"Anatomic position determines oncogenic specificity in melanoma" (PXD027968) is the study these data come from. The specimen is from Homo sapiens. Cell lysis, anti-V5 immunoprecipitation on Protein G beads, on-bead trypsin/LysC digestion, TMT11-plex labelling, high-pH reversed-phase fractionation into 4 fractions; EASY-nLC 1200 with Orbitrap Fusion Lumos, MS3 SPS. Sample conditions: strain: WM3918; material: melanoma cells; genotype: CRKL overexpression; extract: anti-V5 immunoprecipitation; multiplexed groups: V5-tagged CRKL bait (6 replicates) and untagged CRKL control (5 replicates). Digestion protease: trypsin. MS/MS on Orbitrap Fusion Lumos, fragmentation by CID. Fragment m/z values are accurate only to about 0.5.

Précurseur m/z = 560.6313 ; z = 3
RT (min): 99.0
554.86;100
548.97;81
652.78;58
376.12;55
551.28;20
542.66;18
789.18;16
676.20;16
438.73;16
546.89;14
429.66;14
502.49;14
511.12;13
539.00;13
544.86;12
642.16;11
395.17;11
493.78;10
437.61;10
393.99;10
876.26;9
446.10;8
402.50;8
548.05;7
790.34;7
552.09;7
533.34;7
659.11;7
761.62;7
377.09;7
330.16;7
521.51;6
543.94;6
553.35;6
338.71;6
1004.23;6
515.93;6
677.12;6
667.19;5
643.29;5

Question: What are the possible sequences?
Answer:
  (+229.16)-APEDFSQNWK(+229.16) (very high, 99%)

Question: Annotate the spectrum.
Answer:
  338.71 y3^2
  376.12 y1
  377.09 y1+i
  395.17 b5^2
  402.50 y4^2
  429.66 b6-18^2
  437.61 y5-17^2 or y5-18^2
  438.73 b6^2
  446.10 y5^2
  493.78 b7-18^2
  502.49 b7^2
  511.12 y6-17^2 or y6-18^2
  554.86 p-18^3
  642.16 b4
  643.29 b4+i
  652.78 b9^2
  676.20 y3
  677.12 y3+i
  789.18 b5
  790.34 b5+i
  876.26 b6
  1004.23 b7

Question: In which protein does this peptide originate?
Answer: RNA exonuclease 4 (REXO4, Q9GZR2), residues 62 to 71.

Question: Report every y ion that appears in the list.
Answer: y1, y3, y4 and y5.

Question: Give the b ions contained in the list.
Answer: b4, b5, b6, b7 and b9.

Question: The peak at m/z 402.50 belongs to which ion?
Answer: Identity of m/z 402.50: y4^2 - the last 4 residues (QNWK), charge 2+.